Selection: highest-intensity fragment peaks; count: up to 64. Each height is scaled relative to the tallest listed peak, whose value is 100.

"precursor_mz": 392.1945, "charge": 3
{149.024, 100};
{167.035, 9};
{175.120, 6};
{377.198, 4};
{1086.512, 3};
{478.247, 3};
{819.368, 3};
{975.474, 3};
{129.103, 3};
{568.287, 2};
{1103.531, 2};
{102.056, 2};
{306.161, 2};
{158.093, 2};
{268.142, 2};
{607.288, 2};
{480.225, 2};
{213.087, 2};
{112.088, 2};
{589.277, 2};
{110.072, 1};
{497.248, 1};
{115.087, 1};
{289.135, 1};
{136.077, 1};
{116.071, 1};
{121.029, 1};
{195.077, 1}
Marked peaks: imm. E 102.056, imm. R-NH3 112.088, y1-NH3 158.093, y1 175.120, y2-NH3 289.135, y2 306.161, y3 377.198, y4 478.247, QRPD internal 497.248, b5 568.287, y5-H2O 589.277, y5 607.288, y7 819.368, y8 975.474, y9-NH3 1086.512, y9 1103.531
Best candidate: AQRPDETAMR (confidence 99%)
Modifications: none
Chemical formula: C46H79N17O17S
Precursor mass error: +4.8 ppm
Share of listed intensity explained: 25%
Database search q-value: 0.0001
From protein: PPM-type phosphatase domain-containing protein (HMPREF9195_01936, A0AA87TEH6)
Location: 107-116
Neutral mass: 1173.562 Da
Residues whose order the peaks leave open: P4-D5

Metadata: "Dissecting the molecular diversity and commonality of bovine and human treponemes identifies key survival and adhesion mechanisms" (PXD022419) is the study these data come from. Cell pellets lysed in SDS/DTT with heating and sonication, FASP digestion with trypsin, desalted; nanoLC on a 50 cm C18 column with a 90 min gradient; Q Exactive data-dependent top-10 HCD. Sample conditions: organism: Treponema sp. T19; material: cell pellet. Enzyme: trypsin. Instrument used: Q Exactive.